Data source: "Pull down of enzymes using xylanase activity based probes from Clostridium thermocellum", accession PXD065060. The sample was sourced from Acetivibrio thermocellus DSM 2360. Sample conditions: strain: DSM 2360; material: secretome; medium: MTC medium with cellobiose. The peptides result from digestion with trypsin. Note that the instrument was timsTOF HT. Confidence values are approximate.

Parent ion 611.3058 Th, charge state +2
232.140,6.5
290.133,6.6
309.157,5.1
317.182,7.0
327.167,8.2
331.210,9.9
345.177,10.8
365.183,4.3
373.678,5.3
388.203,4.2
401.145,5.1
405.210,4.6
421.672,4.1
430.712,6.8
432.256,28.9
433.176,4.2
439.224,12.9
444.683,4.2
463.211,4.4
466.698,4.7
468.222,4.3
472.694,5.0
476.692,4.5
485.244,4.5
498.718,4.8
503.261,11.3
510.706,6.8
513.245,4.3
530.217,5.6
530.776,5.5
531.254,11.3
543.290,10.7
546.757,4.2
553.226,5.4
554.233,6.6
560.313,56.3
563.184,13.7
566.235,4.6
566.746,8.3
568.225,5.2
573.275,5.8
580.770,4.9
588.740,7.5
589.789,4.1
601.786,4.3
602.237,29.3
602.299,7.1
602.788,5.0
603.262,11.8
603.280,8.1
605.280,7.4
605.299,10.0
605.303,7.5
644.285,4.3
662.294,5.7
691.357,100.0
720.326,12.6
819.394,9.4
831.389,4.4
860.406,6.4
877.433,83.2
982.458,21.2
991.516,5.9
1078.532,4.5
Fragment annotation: a4 (317.182), b4-H2O (327.167), b4 (345.177), y7-NH3++ (430.712), y7++ (439.224), y9-NH3++ (530.776), y4-NH3 (531.254), precursor-H2O++ (602.299), precursor-NH3++ (602.788), b8 (860.406), y7 (877.433)
Proposed sequence: GSSIVTEWNTK
ID confidence: about even
Other contenders: none
Precursor neutral mass: 1220.597 Da
Probable co-eluting peptide: LQYVDGSGTQR, 2+, precursor 612.31. Ions: b3 (405.210), y6 (605.299), y7 (720.326), y8 (819.394), y9 (982.458)